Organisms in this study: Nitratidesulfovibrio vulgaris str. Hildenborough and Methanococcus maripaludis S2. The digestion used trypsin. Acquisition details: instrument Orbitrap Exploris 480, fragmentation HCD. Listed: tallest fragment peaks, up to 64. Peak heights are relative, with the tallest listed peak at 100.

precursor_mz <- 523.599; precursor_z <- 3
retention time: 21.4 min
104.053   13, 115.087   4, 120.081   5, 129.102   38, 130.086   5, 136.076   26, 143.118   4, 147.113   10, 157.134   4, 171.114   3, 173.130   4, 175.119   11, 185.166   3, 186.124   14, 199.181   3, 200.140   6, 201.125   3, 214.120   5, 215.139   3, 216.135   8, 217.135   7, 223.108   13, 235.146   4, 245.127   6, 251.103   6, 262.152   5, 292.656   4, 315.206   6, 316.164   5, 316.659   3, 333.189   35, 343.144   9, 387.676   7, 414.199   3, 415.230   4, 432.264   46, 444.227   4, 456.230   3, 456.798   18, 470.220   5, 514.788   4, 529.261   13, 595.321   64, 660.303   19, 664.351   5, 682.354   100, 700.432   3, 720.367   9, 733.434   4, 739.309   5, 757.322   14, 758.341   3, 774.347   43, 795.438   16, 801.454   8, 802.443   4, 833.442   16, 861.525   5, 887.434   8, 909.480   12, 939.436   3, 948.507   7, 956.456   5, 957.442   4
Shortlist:
1) SKTDPMNISYVASR (firm, 98%)
Mods: none
Molecular formula: C66H109N19O23S
Monoisotopic mass: 1567.7664 Da
Matched intensity: 63%
Cleavages seen: 9 of 13
Protein match: Putative SSU ribosomal protein S6 modification protein (rimK, Q6M036)
Location: 57-70
Neutral mass: 1567.775 Da
Order taken from the database: S1-K2, T3-P5, Y10-V11
Peaks accounted for:
y1: 175.119
y2: 262.152
y3: 333.189
y5: 595.321
y6: 682.354
y7: 795.438
y8: 909.480
b2: 216.135
b5: 529.261
b6: 660.303
b7: 774.347
b7(2+): 387.676
b8: 887.434
y2-NH3: 245.127
y3-NH3: 316.164
y4-NH3: 415.230
b4-H2O: 414.199
b7-NH3: 757.322
b9-H2O: 956.456
b9-NH3: 957.442
int(VA-CO): 143.118
int(VA): 171.114
int(IS-CO): 173.130
int(IS): 201.125
int(SY-CO): 223.108
int(SY): 251.103
int(PMN): 343.144
int(PMNI): 456.230
Imm-M: 104.053
Imm-Y: 136.076